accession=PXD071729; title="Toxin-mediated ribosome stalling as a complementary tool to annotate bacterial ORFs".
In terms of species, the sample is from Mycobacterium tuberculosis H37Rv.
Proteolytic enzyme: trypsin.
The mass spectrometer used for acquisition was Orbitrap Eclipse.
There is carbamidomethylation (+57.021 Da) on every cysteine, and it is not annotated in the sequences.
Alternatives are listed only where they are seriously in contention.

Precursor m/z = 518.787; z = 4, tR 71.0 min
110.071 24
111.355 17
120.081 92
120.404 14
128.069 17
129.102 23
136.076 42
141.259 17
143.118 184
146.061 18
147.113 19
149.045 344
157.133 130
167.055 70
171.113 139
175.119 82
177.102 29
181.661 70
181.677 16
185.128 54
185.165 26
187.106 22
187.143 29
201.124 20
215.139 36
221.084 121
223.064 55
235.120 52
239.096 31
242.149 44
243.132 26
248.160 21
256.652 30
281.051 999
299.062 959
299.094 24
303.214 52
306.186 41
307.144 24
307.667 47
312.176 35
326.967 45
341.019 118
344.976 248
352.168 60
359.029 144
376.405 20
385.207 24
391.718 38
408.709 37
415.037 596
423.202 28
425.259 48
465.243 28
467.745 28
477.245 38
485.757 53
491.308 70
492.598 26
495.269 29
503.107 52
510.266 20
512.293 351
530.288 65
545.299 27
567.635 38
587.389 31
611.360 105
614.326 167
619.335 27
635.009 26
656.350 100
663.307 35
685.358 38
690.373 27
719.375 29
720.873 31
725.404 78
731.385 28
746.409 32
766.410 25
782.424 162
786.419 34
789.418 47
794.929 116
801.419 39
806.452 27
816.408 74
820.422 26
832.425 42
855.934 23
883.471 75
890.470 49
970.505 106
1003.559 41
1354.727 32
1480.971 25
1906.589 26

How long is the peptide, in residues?
20 amino acid residues.

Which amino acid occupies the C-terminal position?
The residue is arginine (R).

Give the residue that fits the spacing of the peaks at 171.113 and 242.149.
Between the peaks lies a gap of 71.036, matching alanine (A), for which the residue mass is 71.037.

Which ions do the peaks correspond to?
[(175.119, "y1+"), (312.176, "y2+"), (425.259, "y3+"), (512.293, "y4+"), (256.652, "y4++"), (611.360, "y5+"), (306.186, "y5++"), (725.404, "y6+"), (782.424, "y7+"), (391.718, "y7++"), (883.471, "y8+"), (970.505, "y9+"), (485.757, "y9++"), (1354.727, "y13+"), (746.409, "y14++"), (794.929, "y15++"), (530.288, "y15+++"), (171.113, "b2+"), (242.149, "b3+"), (789.418, "b8+"), (495.269, "b10++"), (731.385, "b15++"), (477.245, "y9-NH3++"), (786.419, "y15-NH3++"), (143.118, "a2+"), (385.207, "int. AAIE"), (110.071, "imm(H)")]

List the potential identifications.
VAAIEPHAVTLSTGNVSLHR - 0.99
Likely interfering peptide: GFFAPVGGER/2 at m/z 518.76, with b4+ 423.202, y6+ 614.326, y7+ 685.358, y8+ 832.425